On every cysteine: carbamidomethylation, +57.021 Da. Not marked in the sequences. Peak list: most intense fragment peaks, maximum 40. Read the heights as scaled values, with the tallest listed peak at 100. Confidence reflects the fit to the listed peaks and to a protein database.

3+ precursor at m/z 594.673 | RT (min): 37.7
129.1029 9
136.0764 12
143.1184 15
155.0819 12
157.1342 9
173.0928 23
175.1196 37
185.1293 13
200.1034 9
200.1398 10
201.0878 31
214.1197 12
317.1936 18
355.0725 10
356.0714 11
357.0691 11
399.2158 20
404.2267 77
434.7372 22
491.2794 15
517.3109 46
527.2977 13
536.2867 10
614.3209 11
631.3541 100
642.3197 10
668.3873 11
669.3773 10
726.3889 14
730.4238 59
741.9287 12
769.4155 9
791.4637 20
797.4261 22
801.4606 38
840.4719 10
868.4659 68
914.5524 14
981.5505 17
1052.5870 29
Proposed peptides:
* AEVARAQAALAVNISAAR: 99%
Chemical formula: C75H132N26O24; Calculated mass: 1780.9908 Da; Backbone bonds with an ion: 13 of 17; Source protein: T-complex protein 1 subunit zeta (CCT6A, P40227); Protein positions: 11-28; Neutral mass: 1780.997 Da; Residues the ladder does not order: A1-E2, A4-R5, A6-Q7
Peaks accounted for: 631.3541 y6; 404.2267 y4; 868.4659 b9; 730.4238 y7; 517.3109 y5; 801.4606 y8; 175.1196 y1; 201.0878 b2; 1052.5870 b11; 173.0928 a2; 797.4261 b8; 434.7372 b9^2+; 399.2158 b8^2+; 791.4637 y16^2+; 317.1936 y3; 981.5505 b10; 491.2794 b10^2+; 726.3889 b7; 914.5524 y9; 185.1293 internal AL; 527.2977 b5; 741.9287 y15^2+; 214.1197 internal VN; 840.4719 a9; 200.1034 internal AQ; 157.1342 internal AL-CO

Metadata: Sample origin: Homo sapiens. The enzyme used for digestion was trypsin. Method used for fragmentation: HCD.